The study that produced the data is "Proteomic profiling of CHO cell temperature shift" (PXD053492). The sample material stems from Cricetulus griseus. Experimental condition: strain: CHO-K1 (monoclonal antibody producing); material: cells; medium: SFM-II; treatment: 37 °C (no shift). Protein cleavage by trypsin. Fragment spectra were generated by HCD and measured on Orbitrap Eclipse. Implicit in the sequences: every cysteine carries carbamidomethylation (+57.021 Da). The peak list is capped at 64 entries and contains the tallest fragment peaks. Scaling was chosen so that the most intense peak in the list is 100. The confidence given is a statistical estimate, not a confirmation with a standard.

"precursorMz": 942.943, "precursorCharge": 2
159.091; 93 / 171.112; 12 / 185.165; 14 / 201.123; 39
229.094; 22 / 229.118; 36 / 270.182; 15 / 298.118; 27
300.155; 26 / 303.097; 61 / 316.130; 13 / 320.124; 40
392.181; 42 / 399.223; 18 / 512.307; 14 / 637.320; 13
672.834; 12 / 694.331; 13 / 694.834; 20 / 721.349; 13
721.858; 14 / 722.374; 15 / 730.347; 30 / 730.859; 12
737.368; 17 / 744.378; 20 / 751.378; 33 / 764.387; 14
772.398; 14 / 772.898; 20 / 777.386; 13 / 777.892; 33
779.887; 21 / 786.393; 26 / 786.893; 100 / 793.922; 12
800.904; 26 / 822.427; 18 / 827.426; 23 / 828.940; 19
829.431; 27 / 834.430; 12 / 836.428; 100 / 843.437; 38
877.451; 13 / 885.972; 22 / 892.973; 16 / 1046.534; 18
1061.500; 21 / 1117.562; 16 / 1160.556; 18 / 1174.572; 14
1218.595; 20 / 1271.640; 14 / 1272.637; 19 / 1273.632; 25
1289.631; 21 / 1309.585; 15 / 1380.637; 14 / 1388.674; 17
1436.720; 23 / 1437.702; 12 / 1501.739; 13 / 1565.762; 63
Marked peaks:
imm. W	159.091
a2	201.123
b2	229.118
y2	320.124
b3	392.181
b9	1046.534
b10	1117.562
b12-H2O	1271.640
b12-H2O M+1	1272.637
b12-H2O M+2	1273.632
y11	1309.585
b13	1436.720
b14	1565.762
Candidates, best first:
1) DLYLASVFHATAFEWD, probability 99%
PTMs: none; Formula: C90H121N19O26; Calculated mass: 1883.8730 Da; Bond coverage: 7 of 15; Termini: one end was not made by the enzyme